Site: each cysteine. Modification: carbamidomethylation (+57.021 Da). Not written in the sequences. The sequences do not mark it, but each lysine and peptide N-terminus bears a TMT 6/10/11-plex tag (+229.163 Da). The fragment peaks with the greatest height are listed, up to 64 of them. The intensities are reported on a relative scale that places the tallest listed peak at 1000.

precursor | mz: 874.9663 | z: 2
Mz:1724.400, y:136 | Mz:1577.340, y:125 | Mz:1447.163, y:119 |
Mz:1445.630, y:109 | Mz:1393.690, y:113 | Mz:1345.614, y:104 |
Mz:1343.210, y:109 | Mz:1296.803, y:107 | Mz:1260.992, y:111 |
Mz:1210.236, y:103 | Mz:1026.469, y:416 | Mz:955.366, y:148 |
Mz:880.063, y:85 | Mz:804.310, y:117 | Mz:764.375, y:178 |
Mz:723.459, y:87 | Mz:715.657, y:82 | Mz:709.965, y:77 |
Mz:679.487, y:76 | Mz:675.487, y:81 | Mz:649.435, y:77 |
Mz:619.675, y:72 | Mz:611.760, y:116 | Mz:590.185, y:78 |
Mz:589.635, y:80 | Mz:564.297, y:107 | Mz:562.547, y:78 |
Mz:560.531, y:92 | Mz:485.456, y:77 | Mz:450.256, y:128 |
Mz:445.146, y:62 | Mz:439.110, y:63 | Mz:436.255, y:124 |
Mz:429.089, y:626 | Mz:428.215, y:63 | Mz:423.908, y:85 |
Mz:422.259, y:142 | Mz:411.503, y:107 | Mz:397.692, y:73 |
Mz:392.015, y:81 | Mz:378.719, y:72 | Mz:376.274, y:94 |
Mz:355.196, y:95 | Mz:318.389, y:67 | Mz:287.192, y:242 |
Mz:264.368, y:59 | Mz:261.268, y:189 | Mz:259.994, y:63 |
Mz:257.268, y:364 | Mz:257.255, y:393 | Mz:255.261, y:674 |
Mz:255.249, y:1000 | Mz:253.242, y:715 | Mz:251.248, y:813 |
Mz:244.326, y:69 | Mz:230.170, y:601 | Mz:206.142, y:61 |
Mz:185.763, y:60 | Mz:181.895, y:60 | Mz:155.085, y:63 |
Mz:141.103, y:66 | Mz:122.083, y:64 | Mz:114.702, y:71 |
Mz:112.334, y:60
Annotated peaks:
y1+ +K 376.274
y4+ +LFS 723.459
b1+ +G 287.192
b2+ +Y 450.256
b3+ +N 564.297
b5+ +AE 764.375
b7+ +FD 1026.469
a2+ 422.259
cleaved tag 230.170
Leading candidate: GYNAEFDLFSK
Reliability: 0.90
PTMs: only the fixed ones | Matched intensity: 18% | Cleavages seen: 6 of 10 | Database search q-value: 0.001 | Order not fixed by the main ion series: A4-E5, F6-D7, L8-S10

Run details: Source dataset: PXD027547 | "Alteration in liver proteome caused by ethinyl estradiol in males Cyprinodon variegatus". Species sampled: Cyprinodon variegatus. The study asks how the synthetic estrogen ethinyl estradiol changes the liver proteome of adult male sheepshead minnow. Fish were exposed to 100 ng/L ethinyl estradiol or a DMSO solvent control for 7 days. Five pools per treatment, each of three fish, were labelled in one TMT10-plex set and split into 8 fractions. The peptides come from proteins digested with trypsin. Spectra were acquired on LTQ Orbitrap Elite.